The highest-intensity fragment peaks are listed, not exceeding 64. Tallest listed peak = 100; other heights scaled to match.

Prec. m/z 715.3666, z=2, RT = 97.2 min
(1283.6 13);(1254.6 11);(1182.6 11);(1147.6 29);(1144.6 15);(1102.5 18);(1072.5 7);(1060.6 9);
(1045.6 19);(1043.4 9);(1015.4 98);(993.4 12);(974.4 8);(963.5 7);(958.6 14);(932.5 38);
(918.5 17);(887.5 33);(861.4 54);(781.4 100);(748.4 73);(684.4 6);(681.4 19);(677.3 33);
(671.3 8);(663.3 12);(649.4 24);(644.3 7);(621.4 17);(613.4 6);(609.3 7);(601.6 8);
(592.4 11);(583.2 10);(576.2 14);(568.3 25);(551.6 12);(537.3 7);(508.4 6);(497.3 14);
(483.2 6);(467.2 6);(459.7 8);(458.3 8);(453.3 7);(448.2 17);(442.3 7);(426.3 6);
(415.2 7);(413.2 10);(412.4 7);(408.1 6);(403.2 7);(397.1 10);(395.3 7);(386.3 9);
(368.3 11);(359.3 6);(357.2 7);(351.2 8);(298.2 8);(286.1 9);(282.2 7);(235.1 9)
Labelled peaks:
* 537.3 = y5
* 684.4 = y6
* 781.4 = y7
* 918.5 = y8
* 459.7 = y8++
* 1015.4 = y9
* 508.4 = y9++
* 1102.5 = y10
* 601.6 = y11++
* 415.2 = b4
* 649.4 = b6
* 1182.6 = b11
* 1283.6 = b12
* 397.1 = b4-H2O
* 621.4 = a6
What it could be: {"LDVSPHPFTGMTK": "99%"}
Mods: none; Elemental formula: C64H100N16O19S; Theoretical neutral mass: 1428.7071 Da; Error: +8.0 ppm; Intensity explained: 34%; Cleavages seen: 9 of 12; Neutral mass: 1428.719 Da

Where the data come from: Taxon: Leishmania donovani. The enzyme used for digestion was trypsin. Instrument for these spectra: LTQ Orbitrap Velos. Expect fragment mass errors of up to 0.5 m/z.